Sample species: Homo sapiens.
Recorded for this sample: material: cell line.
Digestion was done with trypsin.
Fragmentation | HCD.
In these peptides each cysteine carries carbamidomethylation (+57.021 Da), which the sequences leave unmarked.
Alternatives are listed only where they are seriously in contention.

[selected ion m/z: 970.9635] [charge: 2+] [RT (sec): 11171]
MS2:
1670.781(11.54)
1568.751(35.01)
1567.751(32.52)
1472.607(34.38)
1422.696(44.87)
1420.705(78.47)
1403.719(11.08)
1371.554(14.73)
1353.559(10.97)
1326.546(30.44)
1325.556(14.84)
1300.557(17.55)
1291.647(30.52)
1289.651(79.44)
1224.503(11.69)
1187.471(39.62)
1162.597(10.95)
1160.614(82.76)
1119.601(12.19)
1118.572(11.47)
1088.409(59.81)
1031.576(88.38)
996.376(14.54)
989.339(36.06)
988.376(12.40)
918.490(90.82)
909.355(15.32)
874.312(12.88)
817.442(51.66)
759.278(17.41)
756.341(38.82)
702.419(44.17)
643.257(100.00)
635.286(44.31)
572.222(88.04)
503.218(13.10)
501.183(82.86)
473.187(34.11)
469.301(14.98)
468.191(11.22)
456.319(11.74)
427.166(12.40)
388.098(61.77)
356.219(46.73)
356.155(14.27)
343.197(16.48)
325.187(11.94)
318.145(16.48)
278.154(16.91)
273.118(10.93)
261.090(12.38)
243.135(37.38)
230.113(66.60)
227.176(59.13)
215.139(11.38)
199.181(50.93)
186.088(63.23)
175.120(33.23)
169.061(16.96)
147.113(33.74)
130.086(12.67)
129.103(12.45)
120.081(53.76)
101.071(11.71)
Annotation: y1 (175.120); y6 (702.419); y7 (817.442); y8 (918.490); y9 (1031.576); y10 (1160.614); y11 (1289.651); y12 (1420.705); y13 (1567.751); b2 (186.088); b3 (273.118); b2-NH3 (169.061); b4-H2O (356.155); b5-H2O (503.218); internal-EII (356.219); immonium Q (101.071); immonium F (120.081); y13 iso1 (1568.751)
Shortlist:
#1 GQSTFMEELTDTAEIIR - fairly high, 90%
Calculated monoisotopic mass: 1939.9197 Da; Explained intensity: 39%; Bond coverage: 11 of 16; Source protein: DNA mismatch repair protein Msh3 (MSH3, P20585); Precursor neutral mass: 1939.912 Da; Order not shown by the fragments: G1-Q2, T12-I16